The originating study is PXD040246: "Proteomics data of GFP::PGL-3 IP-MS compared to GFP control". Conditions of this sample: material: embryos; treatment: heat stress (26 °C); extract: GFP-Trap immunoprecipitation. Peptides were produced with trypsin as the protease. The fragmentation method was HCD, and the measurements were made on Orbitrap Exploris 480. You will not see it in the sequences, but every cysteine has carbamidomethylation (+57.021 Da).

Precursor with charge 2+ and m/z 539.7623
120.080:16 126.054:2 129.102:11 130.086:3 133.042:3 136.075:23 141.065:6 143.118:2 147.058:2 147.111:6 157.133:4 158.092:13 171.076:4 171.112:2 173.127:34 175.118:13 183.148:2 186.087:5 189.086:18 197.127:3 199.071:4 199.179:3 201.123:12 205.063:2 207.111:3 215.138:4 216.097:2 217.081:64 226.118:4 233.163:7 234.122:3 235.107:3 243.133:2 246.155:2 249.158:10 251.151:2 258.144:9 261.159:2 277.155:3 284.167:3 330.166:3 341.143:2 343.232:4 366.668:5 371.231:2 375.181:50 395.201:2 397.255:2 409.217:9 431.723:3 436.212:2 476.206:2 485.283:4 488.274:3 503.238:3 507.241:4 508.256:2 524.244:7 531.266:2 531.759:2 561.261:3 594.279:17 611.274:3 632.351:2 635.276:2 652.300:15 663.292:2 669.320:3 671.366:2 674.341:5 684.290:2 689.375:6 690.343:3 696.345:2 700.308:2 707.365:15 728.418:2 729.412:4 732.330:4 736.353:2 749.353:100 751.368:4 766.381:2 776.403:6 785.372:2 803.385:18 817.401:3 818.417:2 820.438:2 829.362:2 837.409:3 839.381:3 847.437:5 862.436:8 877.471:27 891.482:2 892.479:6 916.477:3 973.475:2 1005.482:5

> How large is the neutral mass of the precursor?
Computed: 1077.510 Da. Method: (m/z − 1.00728) × 2.

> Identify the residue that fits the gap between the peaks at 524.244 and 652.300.
The peaks are 128.056 apart, matching glutamine (Q) with residue mass 128.059.

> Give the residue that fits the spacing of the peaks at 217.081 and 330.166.
The peaks are 113.085 apart, matching leucine or isoleucine (L/I) with residue mass 113.084.

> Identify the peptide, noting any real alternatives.
SEIPQDSFR
Estimated confidence: secure, 99%
Next best: none

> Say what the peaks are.
mz,ion
120.08,imm(F)
158.09,y1-NH3
175.12,y1
189.09,a2
199.07,b2-H2O
207.11,internal SF-CO
215.14,internal EI-CO
217.08,b2
226.12,internal PQ
235.11,internal SF
243.13,internal EI
330.17,b3
341.14,internal PQD
366.67,y6-NH3^2
375.18,y6^2
409.22,y3
431.72,y7^2
524.24,y4
635.28,y5-NH3
652.30,y5
732.33,y6-NH3
749.35,y6
862.44,y7
973.48,y8-H2O

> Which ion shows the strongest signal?
m/z 749.353 is assigned as y6, that is, the last 6 residues (PQDSFR), charge 1+.